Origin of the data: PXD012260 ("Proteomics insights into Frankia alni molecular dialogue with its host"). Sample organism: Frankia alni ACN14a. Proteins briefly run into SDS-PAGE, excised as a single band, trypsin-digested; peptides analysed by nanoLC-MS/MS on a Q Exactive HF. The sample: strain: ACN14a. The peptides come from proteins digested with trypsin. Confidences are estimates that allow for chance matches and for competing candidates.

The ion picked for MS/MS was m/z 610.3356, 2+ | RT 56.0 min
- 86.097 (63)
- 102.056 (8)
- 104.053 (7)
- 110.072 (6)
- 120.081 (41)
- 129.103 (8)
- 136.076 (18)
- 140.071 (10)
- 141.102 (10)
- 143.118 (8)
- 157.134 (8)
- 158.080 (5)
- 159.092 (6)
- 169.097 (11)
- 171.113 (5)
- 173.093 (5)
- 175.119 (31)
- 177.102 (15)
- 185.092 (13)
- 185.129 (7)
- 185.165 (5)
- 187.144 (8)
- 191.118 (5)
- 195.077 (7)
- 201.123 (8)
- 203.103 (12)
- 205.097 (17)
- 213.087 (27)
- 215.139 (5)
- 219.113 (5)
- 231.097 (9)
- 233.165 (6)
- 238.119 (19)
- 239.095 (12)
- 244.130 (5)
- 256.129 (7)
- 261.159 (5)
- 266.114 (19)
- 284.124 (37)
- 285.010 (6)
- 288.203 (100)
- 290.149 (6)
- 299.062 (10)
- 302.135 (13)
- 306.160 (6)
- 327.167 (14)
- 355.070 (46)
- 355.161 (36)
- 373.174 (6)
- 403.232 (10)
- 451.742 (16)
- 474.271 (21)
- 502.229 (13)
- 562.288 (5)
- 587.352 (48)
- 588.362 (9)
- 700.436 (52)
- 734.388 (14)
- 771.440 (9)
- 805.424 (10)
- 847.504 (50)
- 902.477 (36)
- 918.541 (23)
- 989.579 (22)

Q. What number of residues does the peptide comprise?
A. Number of residues: 11.

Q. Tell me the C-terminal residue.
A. Arginine, symbol R.

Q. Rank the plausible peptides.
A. ETAAFLLADLR, 99%

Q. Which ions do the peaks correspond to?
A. {"86.097": "immonium L/I", "102.056": "a(1)", "120.081": "immonium F", "157.134": "internal-LA-CO", "173.093": "internal-TA", "175.119": "y(1)", "185.129": "internal-LA", "191.118": "internal-AF-CO", "203.103": "a(2)", "213.087": "b(2)-H2O", "219.113": "internal-AF", "231.097": "b(2)", "233.165": "internal-FL-CO", "244.130": "internal-TAA", "261.159": "internal-FL", "284.124": "b(3)-H2O", "288.203": "y(2)", "290.149": "internal-AAF", "302.135": "b(3)", "355.161": "b(4)-H2O", "373.174": "b(4)", "403.232": "y(3)", "474.271": "y(4)", "502.229": "b(5)-H2O", "587.352": "y(5)", "700.436": "y(6)", "847.504": "y(7)", "918.541": "y(8)", "989.579": "y(9)"}

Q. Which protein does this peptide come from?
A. Spermatogenesis-associated protein 20-like TRX domain-containing protein (FRAAL6208, Q0RCJ3), residues 307 to 317.

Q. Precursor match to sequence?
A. Calculated m/z 610.3377 implies an error of -3.4 ppm.

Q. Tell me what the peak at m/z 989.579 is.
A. m/z: 989.579 | Ion: y(9) | Description: the last 9 residues (AAFLLADLR), charge 1+